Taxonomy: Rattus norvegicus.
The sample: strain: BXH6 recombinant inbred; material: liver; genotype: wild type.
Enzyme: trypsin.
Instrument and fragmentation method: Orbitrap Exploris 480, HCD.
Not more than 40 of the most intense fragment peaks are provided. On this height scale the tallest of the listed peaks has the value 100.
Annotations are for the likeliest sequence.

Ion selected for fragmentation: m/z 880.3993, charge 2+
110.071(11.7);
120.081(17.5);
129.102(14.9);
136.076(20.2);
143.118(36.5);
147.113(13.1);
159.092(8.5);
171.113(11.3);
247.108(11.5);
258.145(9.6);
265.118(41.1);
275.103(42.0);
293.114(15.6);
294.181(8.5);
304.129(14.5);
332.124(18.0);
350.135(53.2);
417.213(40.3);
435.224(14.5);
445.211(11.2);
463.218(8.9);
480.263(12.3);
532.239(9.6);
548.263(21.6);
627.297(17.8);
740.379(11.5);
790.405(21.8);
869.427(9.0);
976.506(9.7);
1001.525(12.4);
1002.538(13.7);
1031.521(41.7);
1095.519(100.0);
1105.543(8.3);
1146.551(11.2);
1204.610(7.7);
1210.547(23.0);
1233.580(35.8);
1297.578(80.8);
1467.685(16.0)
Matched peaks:
- 147.113: y1+
- 294.181: y2+
- 480.263: y3+
- 627.297: y4+
- 740.379: y5+
- 869.427: y6+
- 1095.519: y8+
- 548.263: y8++
- 1210.547: y9+
- 1297.578: y10+
- 1467.685: y12+
- 293.114: b2+
- 350.135: b3+
- 463.218: b4+
- 129.102: y1-H2O+
- 1031.521: y8-CH4SO+
- 1146.551: y9-CH4SO+
- 1233.580: y10-CH4SO+
- 275.103: b2-H2O+
- 332.124: b3-H2O+
- 445.211: b4-H2O+
- 532.239: b5-H2O+
- 265.118: a2+
- 435.224: a4+
- 143.118: int GI-CO
- 171.113: int GI
- 258.145: int GIS
- 120.081: imm F
- 136.076: imm Y
- 159.092: imm W
Interpretation: EYGISDPEEIM(ox)WFK
Certainty: 99%
Modified residues: oxidation on M11
Matched intensity: 83%
Bond coverage: 11 of 13
Source protein: Peroxisomal acyl-coenzyme A oxidase 1 (Acox1, P07872)
Residues: 76-89
Observed mass: 1758.784 Da
Residues whose order the peaks leave open: E1-Y2, P7-E8